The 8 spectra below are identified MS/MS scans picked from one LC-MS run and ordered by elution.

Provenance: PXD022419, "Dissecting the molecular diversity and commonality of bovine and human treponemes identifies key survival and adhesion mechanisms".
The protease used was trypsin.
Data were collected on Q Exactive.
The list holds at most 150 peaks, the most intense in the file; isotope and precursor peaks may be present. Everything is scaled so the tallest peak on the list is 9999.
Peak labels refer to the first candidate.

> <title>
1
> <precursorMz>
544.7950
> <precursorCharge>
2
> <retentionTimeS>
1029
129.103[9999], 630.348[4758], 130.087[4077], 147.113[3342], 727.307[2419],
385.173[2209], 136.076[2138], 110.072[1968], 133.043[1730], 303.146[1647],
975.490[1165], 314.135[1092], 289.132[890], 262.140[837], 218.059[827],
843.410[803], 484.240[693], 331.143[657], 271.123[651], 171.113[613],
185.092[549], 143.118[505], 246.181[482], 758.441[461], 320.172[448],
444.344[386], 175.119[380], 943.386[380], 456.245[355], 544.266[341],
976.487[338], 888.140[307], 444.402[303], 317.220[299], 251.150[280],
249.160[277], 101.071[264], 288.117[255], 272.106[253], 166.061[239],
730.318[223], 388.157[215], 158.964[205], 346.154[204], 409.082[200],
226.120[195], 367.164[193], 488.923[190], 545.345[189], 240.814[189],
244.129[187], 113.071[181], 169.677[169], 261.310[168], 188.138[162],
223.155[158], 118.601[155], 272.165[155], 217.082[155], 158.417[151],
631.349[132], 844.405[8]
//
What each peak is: y1-H2O 129.103, y6 630.348, y1-NH3 130.087, y1 147.113, int. PSEA 385.173, imm(C(cam)) 133.043, a3 303.146, y9 975.490, int. PSE 314.135, b8 843.410, int. PSEAV 484.240, b3 331.143, b2 171.113, a2 143.118, y2 246.181, y7 758.441, y9 iso1 976.487, y3 317.220, int. SEA 288.117, int. GC(+57.02)K 346.154, y6 iso1 631.349
Peptide call: IGC(+57.02)KPSEAVK, confident, 99%
Calculated mass: 1087.5696 Da | Precursor neutral mass: 1087.575 Da

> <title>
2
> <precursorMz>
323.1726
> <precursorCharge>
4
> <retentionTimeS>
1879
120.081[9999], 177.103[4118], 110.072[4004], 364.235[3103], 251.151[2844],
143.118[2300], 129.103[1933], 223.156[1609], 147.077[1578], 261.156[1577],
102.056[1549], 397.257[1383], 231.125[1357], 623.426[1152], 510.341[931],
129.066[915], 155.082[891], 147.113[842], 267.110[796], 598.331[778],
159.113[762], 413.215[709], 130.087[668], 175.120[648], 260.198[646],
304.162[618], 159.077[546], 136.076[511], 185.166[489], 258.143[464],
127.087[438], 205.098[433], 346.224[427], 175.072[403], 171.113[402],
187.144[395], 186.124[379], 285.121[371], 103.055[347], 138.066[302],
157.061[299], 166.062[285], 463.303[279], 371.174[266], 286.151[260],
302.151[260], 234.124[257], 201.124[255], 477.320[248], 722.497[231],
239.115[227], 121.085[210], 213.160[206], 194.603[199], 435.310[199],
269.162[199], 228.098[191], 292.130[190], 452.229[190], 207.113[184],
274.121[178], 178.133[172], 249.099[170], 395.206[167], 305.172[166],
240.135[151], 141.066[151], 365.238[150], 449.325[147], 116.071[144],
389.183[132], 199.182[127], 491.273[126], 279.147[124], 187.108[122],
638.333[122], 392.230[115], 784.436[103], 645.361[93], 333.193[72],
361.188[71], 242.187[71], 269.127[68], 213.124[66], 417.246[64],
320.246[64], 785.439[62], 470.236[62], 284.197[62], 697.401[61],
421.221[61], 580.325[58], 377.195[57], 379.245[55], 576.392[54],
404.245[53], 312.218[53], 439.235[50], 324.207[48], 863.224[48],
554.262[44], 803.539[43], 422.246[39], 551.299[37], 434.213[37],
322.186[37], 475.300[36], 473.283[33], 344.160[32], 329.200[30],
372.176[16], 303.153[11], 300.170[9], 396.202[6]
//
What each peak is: imm(F) 120.081, a2 177.103, imm(H) 110.072, y1-H2O 129.103, imm(E) 102.056, y1 147.113, y5 598.331, y3 413.215, y1-NH3 130.087, y2-H2O 258.143, b2 205.098, b3 302.151, imm(F) iso1 121.085, int. GFS 292.130, int. GKHE 452.229, y3 2+ 207.113, int. GFS-H2O 274.121, y3-H2O 395.206, int. PGFS 389.183, y7 784.436, y7 iso1 785.439, y6 697.401, y5-H2O 580.325, b9 2+ 439.235, b3 iso1 303.153
Peptide call: GFPGFSVGKHEK, confident, 98%
Calculated mass: 1288.6564 Da | Precursor neutral mass: 1288.661 Da
Looks chimeric with: SSAVLLHIK (3+, m/z 323.20): b2 175.072, y2 260.198, y3 397.257, y4 510.341, y5 623.426, y6 722.497

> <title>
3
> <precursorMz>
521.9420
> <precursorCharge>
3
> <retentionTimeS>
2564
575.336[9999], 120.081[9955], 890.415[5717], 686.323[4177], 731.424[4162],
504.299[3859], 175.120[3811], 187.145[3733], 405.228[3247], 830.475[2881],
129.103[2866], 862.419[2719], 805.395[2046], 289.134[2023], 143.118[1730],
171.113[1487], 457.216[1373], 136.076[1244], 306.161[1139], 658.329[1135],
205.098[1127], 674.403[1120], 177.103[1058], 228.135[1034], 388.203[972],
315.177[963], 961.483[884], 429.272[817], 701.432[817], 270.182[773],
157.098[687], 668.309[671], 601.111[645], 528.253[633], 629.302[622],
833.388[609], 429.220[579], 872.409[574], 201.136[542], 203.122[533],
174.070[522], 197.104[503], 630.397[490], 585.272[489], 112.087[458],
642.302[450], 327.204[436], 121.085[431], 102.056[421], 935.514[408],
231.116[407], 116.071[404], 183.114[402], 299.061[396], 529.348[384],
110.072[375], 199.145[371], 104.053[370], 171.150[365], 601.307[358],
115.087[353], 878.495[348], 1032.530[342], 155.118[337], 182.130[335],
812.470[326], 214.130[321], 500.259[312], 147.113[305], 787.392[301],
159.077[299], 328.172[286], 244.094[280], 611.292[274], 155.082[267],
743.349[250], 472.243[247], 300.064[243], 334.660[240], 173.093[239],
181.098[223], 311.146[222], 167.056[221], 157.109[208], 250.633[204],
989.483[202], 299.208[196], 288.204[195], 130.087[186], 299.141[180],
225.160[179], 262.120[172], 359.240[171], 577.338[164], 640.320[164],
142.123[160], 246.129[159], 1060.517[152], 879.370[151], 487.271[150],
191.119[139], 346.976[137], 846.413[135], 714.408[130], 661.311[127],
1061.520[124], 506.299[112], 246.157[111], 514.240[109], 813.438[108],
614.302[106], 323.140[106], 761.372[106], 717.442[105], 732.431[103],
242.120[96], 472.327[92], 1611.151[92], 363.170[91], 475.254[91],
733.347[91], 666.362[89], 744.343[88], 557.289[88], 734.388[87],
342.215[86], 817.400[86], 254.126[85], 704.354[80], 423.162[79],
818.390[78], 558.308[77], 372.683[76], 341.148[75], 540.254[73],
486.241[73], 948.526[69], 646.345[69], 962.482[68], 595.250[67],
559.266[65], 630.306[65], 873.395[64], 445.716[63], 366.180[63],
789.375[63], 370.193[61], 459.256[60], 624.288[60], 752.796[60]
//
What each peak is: y5 575.336, imm(F) 120.081, b9 890.415, b7 686.323, y7 731.424, y4 504.299, y1 175.120, y3 405.228, int. GV-CO 129.103, a9 862.419, a8 805.395, y2-NH3 289.134, int. VA-CO 143.118, int. VA 171.113, b4 457.216, y2 306.161, a7 658.329, int. GF 205.098, y6 674.403, int. GF-CO 177.103, int. GVA 228.135, y3-NH3 388.203, a10 961.483, int. VAV 270.182, int. GV 157.098, b7-H2O 668.309, b5 528.253, b6 629.302, b8 833.388, a4 429.220, b9-H2O 872.409, y3 2+ 203.122, b2-NH3 197.104, imm(R-NH3) 112.087, int. GVAV 327.204, imm(F) iso1 121.085, imm(E) 102.056, y9 935.514, int. VM 231.116, int. VV 199.145, imm(M) 104.053, int. VV-CO 171.150, a6 601.307, y8 878.495, a11 1032.530, b2 214.130, a5 500.259, int. TG 159.077, b3 328.172, int. NE 244.094, b6-H2O 611.292, int. AT-H2O 155.082, b7-H2O 2+ 334.660, int. AT 173.093, b3-NH3 311.146, y1-H2O 157.109, b10 989.483, int. GFG 262.120, b11 1060.517, y4-NH3 487.271, b11 iso1 1061.520, y7 iso1 732.431, int. TGFG 363.170, y5-NH3 558.308, b10-H2O 2+ 486.241, a10 iso1 962.482, b6 iso1 630.306, b9-NH3 873.395, b9 2+ 445.716
Peptide call: GRNEATGFGVAVVMR, confident, 99%
Calculated mass: 1562.7987 Da | Precursor neutral mass: 1562.804 Da

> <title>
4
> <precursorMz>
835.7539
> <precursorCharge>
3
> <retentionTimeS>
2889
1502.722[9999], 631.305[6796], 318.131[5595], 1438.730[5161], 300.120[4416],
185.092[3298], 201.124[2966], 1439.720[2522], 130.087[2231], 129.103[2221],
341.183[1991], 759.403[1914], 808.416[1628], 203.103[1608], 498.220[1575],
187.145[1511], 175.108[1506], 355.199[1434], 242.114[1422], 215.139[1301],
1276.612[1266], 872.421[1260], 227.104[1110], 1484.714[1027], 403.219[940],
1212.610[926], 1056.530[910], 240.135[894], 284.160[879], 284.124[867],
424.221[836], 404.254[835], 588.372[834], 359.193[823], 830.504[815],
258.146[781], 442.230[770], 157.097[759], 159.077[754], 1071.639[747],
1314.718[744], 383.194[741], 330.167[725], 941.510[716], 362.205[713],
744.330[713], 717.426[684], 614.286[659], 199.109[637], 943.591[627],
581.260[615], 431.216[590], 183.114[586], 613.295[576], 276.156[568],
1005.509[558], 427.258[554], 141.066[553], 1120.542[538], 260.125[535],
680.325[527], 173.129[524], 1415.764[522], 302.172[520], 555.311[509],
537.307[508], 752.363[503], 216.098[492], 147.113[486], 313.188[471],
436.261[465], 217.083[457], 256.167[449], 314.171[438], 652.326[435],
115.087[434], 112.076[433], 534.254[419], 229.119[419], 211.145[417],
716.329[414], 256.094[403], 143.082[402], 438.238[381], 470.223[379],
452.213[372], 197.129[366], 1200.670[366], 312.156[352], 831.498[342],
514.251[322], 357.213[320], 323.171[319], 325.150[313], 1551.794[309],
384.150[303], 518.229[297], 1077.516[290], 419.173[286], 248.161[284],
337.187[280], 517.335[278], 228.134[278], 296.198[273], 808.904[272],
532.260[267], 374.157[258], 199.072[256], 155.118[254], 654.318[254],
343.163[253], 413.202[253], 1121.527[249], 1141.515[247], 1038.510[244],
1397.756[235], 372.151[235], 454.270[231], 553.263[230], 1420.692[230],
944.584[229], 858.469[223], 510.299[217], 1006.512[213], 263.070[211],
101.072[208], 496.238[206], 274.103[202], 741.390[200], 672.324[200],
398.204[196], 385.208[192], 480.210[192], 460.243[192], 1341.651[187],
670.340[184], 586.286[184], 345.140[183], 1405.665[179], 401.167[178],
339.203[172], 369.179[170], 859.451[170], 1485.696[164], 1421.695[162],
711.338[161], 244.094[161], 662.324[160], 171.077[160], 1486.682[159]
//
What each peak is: y14 1502.722, y6 631.305, b3 318.131, y14-CH4SO 1438.730, b3-H2O 300.120, b2-H2O 185.092, int. TV 201.124, y14-CH4SO iso1 1439.720, y1-NH3 130.087, y1-H2O 129.103, y7 759.403, b2 203.103, int. PEGVD 498.220, int. IT-CO 187.145, a2 175.108, int. TGT-H2O 242.114, int. IT 215.139, int. PE 227.104, y14-H2O 1484.714, a4 403.219, y10-CH4SO 1056.530, int. GTV-H2O 240.135, int. TVT-H2O 284.160, int. PEG 284.124, int. TGTV 359.193, int. GTV 258.146, int. GV 157.097, int. TG 159.077, int. PEGV 383.194, int. TDI 330.167, y9-CH4SO 941.510, y3 362.205, y6-NH3 614.286, int. PE-CO 199.109, b4 431.216, int. TV-H2O 183.114, y6-H2O 613.295, y9 1005.509, int. TG-H2O 141.066, y10 1120.542, int. TGT 260.125, int. TV-CO 173.129, int. TVT 302.172, int. NT 216.098, y1 147.113, int. TD 217.083, y5 534.254, int. DI 229.119, int. LP 211.145, int. IT-H2O 197.129, int. TDI-H2O 312.156, b5-H2O 514.251, int. PGDN 384.150, y2 248.161, b5 532.260, int. TD-H2O 199.072, b4-H2O 413.202, y8 858.469, y9 iso1 1006.512, int. DM(+15.99) 263.070, y7-H2O 741.390, b7-H2O 672.324, int. KPGD 398.204, y13 1405.665, int. EGVD 401.167, y14-NH3 1485.696
Peptide call: TTDITGTVTLPEGVDM(+15.99)VKPGDNTK, confident, 99%
Calculated mass: 2504.2316 Da | Precursor neutral mass: 2504.240 Da
Looks chimeric with: AALTNEQIIEAIKEK (2+, m/z 835.97): b2 143.082, b3 256.167, y2 276.156, b4 357.213, y3 404.254, y4 517.335, y5 588.372, y7 830.504, y8 943.591, y9 1071.639

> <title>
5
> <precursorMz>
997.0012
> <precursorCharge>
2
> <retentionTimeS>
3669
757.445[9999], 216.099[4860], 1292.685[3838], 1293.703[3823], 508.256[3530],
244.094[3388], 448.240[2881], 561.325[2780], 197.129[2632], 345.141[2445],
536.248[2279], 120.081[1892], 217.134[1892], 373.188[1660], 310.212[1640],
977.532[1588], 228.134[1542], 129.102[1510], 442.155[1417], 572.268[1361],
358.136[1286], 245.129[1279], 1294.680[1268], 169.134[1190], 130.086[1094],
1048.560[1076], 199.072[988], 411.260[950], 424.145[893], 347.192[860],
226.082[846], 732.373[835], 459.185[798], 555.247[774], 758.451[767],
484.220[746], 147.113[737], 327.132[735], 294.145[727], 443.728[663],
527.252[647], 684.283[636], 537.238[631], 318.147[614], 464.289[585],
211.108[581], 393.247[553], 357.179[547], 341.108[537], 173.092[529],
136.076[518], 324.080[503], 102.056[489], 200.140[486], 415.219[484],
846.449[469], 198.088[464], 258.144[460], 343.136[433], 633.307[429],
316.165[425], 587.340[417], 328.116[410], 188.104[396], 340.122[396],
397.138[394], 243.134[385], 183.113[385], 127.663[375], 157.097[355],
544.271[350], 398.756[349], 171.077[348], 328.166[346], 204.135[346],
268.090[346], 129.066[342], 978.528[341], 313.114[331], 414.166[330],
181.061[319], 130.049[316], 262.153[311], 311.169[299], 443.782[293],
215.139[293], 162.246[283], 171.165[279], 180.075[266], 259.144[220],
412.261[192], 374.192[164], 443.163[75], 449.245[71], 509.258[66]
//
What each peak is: y7 757.445, b2 216.099, y12 1292.685, int. NE 244.094, y4 448.240, y5 561.325, int. PV 197.129, b3 345.141, int. PFAGY 536.248, imm(F) 120.081, int. PF-CO 217.134, int. PFAG 373.188, int. PVL 310.212, y9 977.532, int. NL 228.134, y1-H2O 129.102, b4-NH3 442.155, b5 572.268, int. NEN 358.136, int. PF 245.129, int. PV-CO 169.134, y1-NH3 130.086, y10 1048.560, b2-NH3 199.072, int. PVLT 411.260, y3 347.192, int. NE-H2O 226.082, b4 459.185, b5-NH3 555.247, y7 iso1 758.451, y1 147.113, b3-H2O 327.132, b6-NH3 684.283, int. GYP 318.147, int. ENL 357.179, int. TA 173.092, imm(Y) 136.076, imm(E) 102.056, int. NL-CO 200.140, int. LTAE 415.219, b2-H2O 198.088, y2-H2O 258.144, int. PFAGYP 633.307, int. PFA 316.165, b3-NH3 328.116, a2 188.104, int. NEN-H2O 340.122, int. LE 243.134, a5 544.271, int. AG 129.066, y9 iso1 978.528, int. LT 215.139, int. PVLT iso1 412.261, int. PFAG iso1 374.192, b4-NH3 iso1 443.163, y4 iso1 449.245
Peptide call: TNENLEPFAGYPVLTAEK, confident, 99%
Calculated mass: 1991.9840 Da | Precursor neutral mass: 1991.988 Da

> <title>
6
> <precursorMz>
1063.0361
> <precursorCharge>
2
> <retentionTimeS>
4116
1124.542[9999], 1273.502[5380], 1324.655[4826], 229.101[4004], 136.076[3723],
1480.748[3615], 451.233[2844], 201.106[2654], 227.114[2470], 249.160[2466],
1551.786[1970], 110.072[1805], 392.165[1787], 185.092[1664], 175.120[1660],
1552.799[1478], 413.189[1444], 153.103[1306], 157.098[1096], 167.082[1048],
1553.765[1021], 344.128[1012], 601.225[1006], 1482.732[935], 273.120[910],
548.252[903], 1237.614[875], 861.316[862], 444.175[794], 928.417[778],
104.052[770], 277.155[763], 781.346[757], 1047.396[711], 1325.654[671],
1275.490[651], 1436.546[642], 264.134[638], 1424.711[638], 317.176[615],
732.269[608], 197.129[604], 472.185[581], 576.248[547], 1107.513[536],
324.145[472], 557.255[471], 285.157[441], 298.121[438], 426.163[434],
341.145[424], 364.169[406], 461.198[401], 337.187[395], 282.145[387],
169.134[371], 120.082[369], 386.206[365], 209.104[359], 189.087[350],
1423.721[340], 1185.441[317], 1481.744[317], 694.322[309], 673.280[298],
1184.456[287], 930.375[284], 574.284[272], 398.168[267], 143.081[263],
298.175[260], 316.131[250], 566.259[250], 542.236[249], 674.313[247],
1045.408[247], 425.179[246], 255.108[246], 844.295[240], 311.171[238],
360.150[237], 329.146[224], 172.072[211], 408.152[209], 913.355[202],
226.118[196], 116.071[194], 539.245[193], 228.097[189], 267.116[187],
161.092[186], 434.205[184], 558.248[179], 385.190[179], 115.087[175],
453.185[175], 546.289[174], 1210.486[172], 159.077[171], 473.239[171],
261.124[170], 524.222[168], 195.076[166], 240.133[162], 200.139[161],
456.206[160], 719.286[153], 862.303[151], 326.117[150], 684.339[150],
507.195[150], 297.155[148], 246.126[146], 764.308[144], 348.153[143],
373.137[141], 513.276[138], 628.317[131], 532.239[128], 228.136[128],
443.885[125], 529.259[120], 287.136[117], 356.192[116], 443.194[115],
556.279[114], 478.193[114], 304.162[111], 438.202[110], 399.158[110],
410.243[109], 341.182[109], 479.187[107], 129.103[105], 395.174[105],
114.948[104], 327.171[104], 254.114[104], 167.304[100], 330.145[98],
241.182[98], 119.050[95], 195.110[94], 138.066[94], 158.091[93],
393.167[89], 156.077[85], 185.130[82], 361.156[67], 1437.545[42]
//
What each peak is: y10 1124.542, y12 1324.655, y14 1480.748, y3 451.233, y15 1551.786, y1 175.120, y15 iso1 1552.799, int. TGN 273.120, y4-H2O 548.252, y11 1237.614, b5-NH3 444.175, y8 928.417, y7 781.346, y12 iso1 1325.654, y10-NH3 1107.513, b6-NH3 557.255, int. GNI 285.157, b5 461.198, imm(F) 120.082, int. TGNI 386.206, b2 189.087, y13 1423.721, y14 iso1 1481.744, y6 694.322, b6 574.284, int. SIP 298.175, y4 566.259, int. TGN-H2O 255.108, int. STGN 360.150, b4-H2O 329.146, a2 161.092, y3-NH3 434.205, a6 546.289, b8-H2O 684.339, int. AGV 228.136, y2-NH3 287.136, int. GNIA 356.192, b5-H2O 443.194, b6-H2O 556.279, y2 304.162, y1-NH3 158.091, int. STGN iso1 361.156
Peptide call: TSTGNIAGVSIPVFSGADFER, confident, 99%
Calculated mass: 2124.0487 Da | Precursor neutral mass: 2124.058 Da
Looks chimeric with: YLPSPMYPMDQEMEWHA (2+, m/z 1062.95): y2 227.114, b2 277.155, y4 542.236, y5 673.280, y7 930.375, y8 1045.408, y10 1273.502

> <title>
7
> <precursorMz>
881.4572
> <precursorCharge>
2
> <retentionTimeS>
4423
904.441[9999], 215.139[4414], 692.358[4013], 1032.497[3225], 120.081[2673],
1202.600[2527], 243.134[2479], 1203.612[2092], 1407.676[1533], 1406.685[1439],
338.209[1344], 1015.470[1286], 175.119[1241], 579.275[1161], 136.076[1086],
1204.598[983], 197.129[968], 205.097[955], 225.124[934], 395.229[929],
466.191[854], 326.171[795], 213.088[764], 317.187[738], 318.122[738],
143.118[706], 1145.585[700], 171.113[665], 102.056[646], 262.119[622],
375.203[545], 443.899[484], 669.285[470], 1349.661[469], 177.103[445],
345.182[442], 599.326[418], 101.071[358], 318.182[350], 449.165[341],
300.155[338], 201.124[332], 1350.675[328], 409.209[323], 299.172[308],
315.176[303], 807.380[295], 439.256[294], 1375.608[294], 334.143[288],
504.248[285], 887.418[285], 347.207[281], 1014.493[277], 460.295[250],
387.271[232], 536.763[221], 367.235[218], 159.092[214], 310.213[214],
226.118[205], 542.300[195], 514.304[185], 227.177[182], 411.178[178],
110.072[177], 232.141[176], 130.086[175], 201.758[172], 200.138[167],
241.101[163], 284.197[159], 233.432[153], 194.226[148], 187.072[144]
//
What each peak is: y7 904.441, a2 215.139, y5 692.358, y8 1032.497, imm(F) 120.081, y10 1202.600, b2 243.134, y10 iso1 1203.612, y12 1406.685, b3-H2O 338.209, y8-NH3 1015.470, y1 175.119, y4 579.275, int. GF 205.097, b2-H2O 225.124, b4-H2O 395.229, y3 466.191, int. PDI 326.171, int. PD 213.088, y2-NH3 318.122, int. LG-CO 143.118, y9 1145.585, int. LG 171.113, a1 102.056, int. GFG 262.119, int. LGFG 375.203, y11 1349.661, int. GF-CO 177.103, b6-H2O 599.326, imm(Q) 101.071, int. LGF 318.182, y3-NH3 449.165, y11 iso1 1350.675, int. GIQ 299.172, y6 807.380, int. PDII 439.256, y7-NH3 887.418, y8-H2O 1014.493, int. QP 226.118, b5-H2O 542.300, int. LL 227.177, int. LLG 284.197
Peptide call: ELLGFGIQPDIIMC(+57.02)R, confident, 99%
Calculated mass: 1760.8953 Da | Precursor neutral mass: 1760.900 Da

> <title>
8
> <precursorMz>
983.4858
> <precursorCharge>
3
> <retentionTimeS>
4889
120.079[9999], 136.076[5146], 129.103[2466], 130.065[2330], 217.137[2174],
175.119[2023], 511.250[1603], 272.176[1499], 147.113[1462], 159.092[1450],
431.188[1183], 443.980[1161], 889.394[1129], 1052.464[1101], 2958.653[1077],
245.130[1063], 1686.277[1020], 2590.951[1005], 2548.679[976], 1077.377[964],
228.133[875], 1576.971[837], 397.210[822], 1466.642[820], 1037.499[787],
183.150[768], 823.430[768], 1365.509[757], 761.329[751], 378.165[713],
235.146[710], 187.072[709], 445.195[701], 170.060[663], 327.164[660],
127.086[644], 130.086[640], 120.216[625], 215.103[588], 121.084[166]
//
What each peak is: imm(F) 120.079, imm(Y) 136.076, y1-H2O 129.103, a2 217.137, y4 511.250, y1 147.113, b7 889.394, b8 1052.464, b2 245.130, int. NI 228.133, y3 397.210, y7 823.430, b6 761.329, int. YVD 378.165, y1-NH3 130.086, int. VD 215.103, imm(F) iso1 121.084
Peptide call: MLEC(+57.02)NIQYVDFIVANTDVQALNYSK, probable, 90%
Calculated mass: 2947.4096 Da | Precursor neutral mass: 2947.436 Da